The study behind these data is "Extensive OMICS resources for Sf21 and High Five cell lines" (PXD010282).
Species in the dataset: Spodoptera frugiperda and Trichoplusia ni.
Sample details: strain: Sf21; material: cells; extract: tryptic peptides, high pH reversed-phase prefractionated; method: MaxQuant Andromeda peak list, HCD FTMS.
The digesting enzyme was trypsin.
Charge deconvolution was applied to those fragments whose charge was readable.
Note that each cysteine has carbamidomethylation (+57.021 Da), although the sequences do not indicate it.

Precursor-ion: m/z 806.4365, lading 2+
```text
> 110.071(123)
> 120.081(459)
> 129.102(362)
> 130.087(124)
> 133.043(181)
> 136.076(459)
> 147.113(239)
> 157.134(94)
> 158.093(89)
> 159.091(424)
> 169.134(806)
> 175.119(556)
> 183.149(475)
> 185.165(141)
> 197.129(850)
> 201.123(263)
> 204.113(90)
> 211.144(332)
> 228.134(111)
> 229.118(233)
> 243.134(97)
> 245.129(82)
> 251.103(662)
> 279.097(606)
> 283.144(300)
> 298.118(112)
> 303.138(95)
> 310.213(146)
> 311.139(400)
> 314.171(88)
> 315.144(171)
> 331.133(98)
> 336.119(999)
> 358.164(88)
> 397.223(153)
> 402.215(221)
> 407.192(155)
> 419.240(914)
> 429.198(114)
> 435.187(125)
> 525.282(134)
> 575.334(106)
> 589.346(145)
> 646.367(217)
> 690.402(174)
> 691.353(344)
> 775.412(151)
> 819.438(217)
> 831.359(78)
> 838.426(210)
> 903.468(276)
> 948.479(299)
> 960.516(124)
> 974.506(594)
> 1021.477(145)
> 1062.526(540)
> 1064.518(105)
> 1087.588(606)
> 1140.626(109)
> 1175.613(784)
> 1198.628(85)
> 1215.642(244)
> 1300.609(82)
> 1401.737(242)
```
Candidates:
1. PLWQLAQEAGPFVR (0.99)
Molecular formula: C76H114N20O19 | Explained intensity: 29% | Cleavages seen: 9 of 13 | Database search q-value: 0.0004
Assigned peaks:
imm. F	120.081
y1-NH3	158.093
imm. W	159.091
y1	175.119
a2	183.149
b2	211.144
b3	397.223
b4	525.282
y5	575.334
y6	646.367
y7	775.412
y8	903.468
y9	974.506
y10	1087.588
y11-NH3	1198.628
y11	1215.642
y12	1401.737